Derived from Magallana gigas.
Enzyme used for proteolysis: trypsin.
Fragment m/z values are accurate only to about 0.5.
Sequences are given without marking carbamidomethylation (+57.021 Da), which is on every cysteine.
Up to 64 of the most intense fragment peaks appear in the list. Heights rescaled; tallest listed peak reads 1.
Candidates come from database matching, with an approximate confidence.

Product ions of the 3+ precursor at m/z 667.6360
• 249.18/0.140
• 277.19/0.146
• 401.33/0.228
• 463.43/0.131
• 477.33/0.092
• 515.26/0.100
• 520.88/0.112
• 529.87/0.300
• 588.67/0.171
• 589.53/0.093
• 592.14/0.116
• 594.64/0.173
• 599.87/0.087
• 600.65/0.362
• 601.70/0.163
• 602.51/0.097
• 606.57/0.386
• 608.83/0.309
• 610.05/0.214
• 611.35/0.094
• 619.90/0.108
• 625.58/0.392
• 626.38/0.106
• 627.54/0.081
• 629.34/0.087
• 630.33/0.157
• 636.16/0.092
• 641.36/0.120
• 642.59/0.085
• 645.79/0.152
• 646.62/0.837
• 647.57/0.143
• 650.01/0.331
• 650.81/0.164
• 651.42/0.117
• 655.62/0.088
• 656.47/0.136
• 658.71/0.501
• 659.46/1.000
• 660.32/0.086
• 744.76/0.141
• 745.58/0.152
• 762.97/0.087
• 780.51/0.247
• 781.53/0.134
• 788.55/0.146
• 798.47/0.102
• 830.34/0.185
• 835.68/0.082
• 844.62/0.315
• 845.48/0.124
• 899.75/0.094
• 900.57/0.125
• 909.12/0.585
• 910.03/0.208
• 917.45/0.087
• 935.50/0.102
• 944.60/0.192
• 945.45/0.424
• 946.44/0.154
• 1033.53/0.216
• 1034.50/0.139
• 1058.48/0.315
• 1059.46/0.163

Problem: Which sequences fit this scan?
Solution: LAEQAERYDDM[Oxidation]ADAMKK
Certainty: 90%
Other contenders: none close

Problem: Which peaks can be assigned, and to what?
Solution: 909.12 y15++, 606.57 y15+++, 844.62 y14++, 529.87 b9-H2O++, 944.60 y16++, 744.76 y12++, 463.43 y8++, 592.14 y5+, 520.88 y9++ or y13+++, 798.47 b7+ or b14++, 477.33 y4+, 762.97 b13++

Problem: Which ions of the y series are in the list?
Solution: y4, y5, y8, y12, y14, y15 and y16.

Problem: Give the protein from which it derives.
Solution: 14-3-3 protein zeta (CGI_10014966, K1P9N7), residues 14 to 30.

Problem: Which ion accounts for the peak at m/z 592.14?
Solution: Peak m/z 592.14 -> y5+: the last 5 residues (DAMKK), charge 1+.